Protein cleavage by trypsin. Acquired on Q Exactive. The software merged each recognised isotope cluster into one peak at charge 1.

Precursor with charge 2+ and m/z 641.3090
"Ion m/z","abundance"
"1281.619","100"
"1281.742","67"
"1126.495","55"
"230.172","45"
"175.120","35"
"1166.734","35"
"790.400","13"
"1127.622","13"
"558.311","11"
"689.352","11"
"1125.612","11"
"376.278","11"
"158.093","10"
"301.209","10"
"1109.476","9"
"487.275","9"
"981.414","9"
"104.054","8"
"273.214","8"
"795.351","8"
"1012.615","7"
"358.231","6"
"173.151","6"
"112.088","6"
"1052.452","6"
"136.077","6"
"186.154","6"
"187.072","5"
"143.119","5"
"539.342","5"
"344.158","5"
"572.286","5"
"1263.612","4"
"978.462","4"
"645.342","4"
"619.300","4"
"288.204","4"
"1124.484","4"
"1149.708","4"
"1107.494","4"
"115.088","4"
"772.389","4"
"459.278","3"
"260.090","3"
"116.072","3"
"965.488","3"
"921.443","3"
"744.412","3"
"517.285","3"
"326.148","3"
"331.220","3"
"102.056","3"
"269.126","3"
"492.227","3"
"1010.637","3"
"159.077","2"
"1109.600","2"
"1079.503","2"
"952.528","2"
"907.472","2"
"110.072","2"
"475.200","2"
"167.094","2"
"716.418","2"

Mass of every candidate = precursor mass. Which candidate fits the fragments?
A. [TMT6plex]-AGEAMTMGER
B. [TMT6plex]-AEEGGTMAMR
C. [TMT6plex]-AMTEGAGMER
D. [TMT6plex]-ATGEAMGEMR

(A)

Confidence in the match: confident, 99%
Assigned peaks: 102.056 immonium E; 104.054 immonium M; 112.088 immonium R-NH3; 158.093 y1-NH3; 175.120 y1; 230.172 cleaved tag; 273.214 a1; 301.209 b1; 344.158 y3-NH3; 358.231 b2; 459.278 a3; 475.200 y4-NH3; 487.275 b3; 492.227 y4; 558.311 b4; 689.352 b5; 772.389 b6-H2O; 790.400 b6; 795.351 y7; 921.443 b7; 978.462 b8; 981.414 y9; 1107.494 b9; 1281.619 precursor